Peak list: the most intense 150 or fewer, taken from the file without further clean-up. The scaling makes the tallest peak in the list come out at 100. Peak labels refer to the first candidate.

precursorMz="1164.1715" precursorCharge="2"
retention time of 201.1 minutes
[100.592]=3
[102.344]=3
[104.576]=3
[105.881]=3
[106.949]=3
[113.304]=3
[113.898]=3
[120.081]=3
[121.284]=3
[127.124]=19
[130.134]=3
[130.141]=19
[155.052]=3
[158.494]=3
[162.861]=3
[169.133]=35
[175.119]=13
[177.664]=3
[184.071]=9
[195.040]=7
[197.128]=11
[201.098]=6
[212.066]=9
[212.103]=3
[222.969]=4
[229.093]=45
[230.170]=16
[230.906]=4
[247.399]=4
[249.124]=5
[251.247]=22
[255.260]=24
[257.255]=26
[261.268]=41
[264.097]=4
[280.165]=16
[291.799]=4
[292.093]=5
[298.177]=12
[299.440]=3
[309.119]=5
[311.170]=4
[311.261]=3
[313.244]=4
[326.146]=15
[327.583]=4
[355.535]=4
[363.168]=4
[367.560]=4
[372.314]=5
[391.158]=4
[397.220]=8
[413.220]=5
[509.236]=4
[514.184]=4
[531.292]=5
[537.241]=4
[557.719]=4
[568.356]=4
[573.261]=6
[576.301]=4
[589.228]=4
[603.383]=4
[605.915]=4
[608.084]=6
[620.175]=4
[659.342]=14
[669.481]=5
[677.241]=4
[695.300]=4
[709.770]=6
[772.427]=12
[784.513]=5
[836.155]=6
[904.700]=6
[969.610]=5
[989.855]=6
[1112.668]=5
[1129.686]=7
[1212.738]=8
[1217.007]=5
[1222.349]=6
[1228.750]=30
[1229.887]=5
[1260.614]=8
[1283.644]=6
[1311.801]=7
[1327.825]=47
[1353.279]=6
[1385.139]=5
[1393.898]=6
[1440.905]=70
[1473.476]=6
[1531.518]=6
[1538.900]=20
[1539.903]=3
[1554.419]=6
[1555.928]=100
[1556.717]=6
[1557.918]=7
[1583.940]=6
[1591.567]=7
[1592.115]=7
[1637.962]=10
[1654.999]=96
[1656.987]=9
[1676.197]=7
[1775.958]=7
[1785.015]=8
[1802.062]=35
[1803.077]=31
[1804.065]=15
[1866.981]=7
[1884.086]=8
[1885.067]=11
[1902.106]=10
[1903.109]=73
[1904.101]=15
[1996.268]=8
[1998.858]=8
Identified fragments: 175.119 is y1 | 531.292 is y4 | 659.342 is y5 | 772.427 is y6 | 1129.686 is y7 | 1228.750 is y8 | 1327.825 is y9 | 1440.905 is y10 | 1654.999 is y12 | 1802.062 is y13 | 1903.109 is y14 | 229.093 is b2 | 326.146 is b3 | 1555.928 is b12 | 1112.668 is y7-NH3 | 1637.962 is y12-NH3 | 1785.015 is y13-NH3 | 212.066 is b2-NH3 | 309.119 is b3-NH3 | 509.236 is b5-NH3 | 1538.900 is b12-NH3 | 201.098 is a2 | 169.133 is int. PV-CO | 197.128 is int. PV | 212.103 is int. NP | 249.124 is int. TF | 280.165 is int. PVT-H2O | 298.177 is int. PVT | 311.170 is int. NPV | 669.481 is int. IVVK(tmt) | 120.081 is F immonium | 230.170 is cleaved tag | 127.124 is reporter ion | 130.134 is reporter ion | 130.141 is reporter ion | 1539.903 is b12-NH3 M+1 | 1803.077 is y13 M+1 | 1804.065 is y13 M+2 | 1904.101 is y14 M+1
Matches:
  NNPVTFVDIVVK(tmt)LQNIER, probability 99%
Formula: C102[13C]4H176N27[15N]O30 | Share of listed intensity explained: 62% | Bonds covered: 13 of 17 | Residues whose order the peaks leave open: V7-D8, N15-E17

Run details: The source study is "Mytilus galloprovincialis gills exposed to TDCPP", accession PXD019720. The sample is from Mytilus galloprovincialis. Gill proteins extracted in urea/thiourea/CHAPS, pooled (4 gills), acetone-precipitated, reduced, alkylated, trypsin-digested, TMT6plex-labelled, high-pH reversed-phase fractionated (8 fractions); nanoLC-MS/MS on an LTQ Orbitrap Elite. Experimental condition: run type: fraction series; material: gills; mixed conditions: control, solvent control (acetone) and TDCPP 10 µg/L at 7 and 28 days; extract: high pH reversed-phase peptide fraction; fraction: fraction 8. Proteins were digested with trypsin. Acquisition instrument: LTQ Orbitrap Elite.